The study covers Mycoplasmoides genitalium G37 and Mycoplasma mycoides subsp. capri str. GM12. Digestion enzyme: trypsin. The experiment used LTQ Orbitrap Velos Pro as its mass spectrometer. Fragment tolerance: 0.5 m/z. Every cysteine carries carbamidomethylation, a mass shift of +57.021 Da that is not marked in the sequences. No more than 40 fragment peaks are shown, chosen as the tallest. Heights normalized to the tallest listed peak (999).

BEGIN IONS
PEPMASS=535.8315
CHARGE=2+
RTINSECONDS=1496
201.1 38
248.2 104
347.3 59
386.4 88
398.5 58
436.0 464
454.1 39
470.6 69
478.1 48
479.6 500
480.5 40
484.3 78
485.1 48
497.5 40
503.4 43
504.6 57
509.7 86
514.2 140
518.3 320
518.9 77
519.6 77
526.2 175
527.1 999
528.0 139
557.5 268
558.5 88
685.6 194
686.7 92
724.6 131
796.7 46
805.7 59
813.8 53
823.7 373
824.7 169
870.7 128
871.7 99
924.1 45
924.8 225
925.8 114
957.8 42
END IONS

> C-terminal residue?
Lysine, i.e. K.

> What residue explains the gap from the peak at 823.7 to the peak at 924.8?
Observed difference: 101.1. Matching residue: threonine (T). Residue mass: 101.0.

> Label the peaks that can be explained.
{"248.2": "y2", "347.3": "y3", "386.4": "b4", "398.5": "y7-H2O++", "436.0": "y8++", "470.6": "y9-H2O++", "479.6": "y9++", "497.5": "b5-NH3", "527.1": "parent-H2O++", "557.5": "y5", "558.5": "y5 iso1", "685.6": "y6", "686.7": "y6 iso1", "724.6": "b7", "796.7": "y7-NH3", "805.7": "b8-H2O", "813.8": "y7", "823.7": "b8", "824.7": "b8 iso1", "870.7": "y8", "924.8": "b9", "925.8": "b9 iso1", "957.8": "y9"}

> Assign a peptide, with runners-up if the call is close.
LSGQKPIVTK (0.99)

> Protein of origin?
Large ribosomal subunit protein uL5 (rplE, Q6MSN8, Mycoplasma mycoides), residues 61 to 70.

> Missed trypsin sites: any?
None were missed.

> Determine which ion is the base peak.
Peak at m/z 527.1, assigned parent-H2O++: the whole peptide after loss of water.